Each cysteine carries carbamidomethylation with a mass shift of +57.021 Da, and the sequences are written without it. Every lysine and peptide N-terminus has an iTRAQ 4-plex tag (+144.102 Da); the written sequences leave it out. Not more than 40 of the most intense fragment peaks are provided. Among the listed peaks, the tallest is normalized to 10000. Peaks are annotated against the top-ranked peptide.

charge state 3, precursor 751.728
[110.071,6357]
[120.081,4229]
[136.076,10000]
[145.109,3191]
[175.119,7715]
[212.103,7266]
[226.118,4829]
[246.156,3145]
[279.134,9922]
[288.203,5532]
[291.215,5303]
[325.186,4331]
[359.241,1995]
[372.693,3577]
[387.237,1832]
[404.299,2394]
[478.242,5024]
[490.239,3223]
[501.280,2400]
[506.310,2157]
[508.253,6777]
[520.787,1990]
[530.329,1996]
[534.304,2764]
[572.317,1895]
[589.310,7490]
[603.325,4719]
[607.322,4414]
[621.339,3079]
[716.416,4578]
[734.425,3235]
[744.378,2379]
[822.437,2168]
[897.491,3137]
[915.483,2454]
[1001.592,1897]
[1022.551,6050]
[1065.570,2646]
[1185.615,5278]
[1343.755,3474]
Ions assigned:
* 175.119 = y1 +R
* 530.329 = y4 +LLE
* 822.437 = y6 +YE
* 1022.551 = y8 +SI
* 1185.615 = y9 +Y
* 508.253 = b3 +FES
* 607.322 = b4 +V
* 744.378 = b5 +H
* 372.693 = b5(2+)
* 478.242 = b7(2+) +PN
* 490.239 = b3-H2O
* 589.310 = b4-H2O
* 212.103 = int PN
* 325.186 = int PNI
* 110.071 = Imm-H
* 120.081 = Imm-F
* 136.076 = Imm-Y
* 145.109 = whole tag
Peptide: FESVHPNIYSIYELLER
Confidence: 0.99
Molecular formula: C102[13C]3H157N24[15N]O30
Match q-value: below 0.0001
Protein match: Arf-GAP with GTPase, ANK repeat and PH domain-containing protein 1 (Agap1, Q8BXK8)
Precursor neutral mass: 2252.162 Da

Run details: The sample derives from Mus musculus. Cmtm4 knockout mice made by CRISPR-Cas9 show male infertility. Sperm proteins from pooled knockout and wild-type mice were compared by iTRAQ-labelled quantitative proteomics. The sample: material: sperm; itraq mix: Cmtm4 knockout and wild type. The protease here was trypsin. Instrument for these spectra: Q Exactive.